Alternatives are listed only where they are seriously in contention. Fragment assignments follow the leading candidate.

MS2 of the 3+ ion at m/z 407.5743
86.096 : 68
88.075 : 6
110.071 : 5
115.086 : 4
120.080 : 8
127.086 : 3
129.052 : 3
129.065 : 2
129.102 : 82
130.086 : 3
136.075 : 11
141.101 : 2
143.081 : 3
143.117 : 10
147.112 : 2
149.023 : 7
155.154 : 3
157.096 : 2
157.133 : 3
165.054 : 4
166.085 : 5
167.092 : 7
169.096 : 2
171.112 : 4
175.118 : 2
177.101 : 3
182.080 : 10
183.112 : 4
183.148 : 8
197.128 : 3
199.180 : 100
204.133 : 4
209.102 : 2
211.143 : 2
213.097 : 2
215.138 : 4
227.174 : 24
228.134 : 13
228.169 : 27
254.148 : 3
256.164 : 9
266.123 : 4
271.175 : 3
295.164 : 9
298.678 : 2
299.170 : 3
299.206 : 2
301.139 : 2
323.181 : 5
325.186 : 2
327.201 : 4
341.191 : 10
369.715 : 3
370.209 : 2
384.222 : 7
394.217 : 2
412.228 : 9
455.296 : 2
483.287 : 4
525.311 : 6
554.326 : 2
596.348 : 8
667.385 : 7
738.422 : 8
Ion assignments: 175.118: y1, 738.422: y6, 369.715: y6²⁺, 136.075: b2²⁺, 384.222: b3, 483.287: b4, 455.296: a4, 86.096: L/I immonium, 110.071: H immonium
Sequence: NRLVH(+57.02)GGRVR [20%]; or VLNLLNMIYK [5%]; or something unlisted [75%]

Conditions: The peptides come from proteins digested with trypsin. Frag. method: HCD.